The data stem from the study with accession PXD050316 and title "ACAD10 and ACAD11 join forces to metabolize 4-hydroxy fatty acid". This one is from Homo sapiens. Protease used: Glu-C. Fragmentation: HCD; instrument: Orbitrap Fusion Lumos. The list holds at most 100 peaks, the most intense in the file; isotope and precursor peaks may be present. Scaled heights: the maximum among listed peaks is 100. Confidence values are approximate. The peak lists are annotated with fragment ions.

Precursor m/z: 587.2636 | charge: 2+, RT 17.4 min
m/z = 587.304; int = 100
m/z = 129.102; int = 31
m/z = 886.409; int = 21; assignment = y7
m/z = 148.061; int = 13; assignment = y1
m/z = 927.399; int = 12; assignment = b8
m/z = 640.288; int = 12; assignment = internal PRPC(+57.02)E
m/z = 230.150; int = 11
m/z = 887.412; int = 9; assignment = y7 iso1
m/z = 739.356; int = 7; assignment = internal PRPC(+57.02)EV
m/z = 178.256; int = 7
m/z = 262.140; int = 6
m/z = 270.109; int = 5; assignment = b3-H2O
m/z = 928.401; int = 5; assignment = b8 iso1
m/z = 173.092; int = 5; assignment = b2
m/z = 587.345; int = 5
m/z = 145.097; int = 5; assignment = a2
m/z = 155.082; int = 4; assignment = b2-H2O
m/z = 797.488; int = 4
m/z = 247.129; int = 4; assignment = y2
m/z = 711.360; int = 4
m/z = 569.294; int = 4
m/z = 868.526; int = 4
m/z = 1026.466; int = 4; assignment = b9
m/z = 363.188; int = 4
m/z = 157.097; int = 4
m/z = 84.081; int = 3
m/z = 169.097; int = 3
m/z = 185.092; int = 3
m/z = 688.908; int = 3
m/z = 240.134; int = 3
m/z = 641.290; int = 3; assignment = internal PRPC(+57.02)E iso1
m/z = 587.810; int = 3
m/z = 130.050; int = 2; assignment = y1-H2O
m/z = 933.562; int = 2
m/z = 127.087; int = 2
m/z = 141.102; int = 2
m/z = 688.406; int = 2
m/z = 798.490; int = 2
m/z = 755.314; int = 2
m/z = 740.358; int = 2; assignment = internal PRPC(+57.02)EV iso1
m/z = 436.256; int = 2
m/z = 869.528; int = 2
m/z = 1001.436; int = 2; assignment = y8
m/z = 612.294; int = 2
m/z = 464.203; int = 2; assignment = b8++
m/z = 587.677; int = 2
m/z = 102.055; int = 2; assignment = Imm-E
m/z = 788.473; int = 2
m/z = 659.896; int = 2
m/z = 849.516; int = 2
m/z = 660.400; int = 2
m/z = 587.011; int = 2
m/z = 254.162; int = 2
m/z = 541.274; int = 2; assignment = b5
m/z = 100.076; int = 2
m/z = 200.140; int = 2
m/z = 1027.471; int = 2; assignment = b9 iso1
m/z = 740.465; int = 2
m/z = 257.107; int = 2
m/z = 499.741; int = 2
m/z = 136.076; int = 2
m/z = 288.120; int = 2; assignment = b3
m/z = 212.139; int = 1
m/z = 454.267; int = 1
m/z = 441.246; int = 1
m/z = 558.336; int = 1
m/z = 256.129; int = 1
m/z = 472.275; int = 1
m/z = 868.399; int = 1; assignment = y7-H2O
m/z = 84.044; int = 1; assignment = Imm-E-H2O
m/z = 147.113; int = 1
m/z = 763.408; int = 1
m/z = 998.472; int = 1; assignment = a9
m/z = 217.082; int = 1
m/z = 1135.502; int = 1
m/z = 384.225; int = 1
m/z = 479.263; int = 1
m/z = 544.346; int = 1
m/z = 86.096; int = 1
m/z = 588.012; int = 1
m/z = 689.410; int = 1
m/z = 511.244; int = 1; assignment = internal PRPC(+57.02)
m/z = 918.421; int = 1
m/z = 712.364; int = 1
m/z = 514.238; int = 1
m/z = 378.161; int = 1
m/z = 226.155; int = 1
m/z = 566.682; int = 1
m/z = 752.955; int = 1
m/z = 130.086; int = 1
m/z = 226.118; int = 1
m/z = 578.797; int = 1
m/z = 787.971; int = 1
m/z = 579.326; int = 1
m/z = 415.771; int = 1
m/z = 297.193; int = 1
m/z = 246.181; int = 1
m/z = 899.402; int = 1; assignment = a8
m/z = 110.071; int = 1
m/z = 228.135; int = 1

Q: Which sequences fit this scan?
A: ATDPRPC(+57.02)EVE (99%)

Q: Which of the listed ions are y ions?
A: y1, y2, y7 and y8.

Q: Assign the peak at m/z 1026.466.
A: The signal at m/z 1026.466 is annotated b9: the first 9 residues (ATDPRPCEV), charge 1+.

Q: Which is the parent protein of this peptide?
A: F-actin-capping protein subunit alpha-2 (CAPZA2, P47755), residues 105 to 114.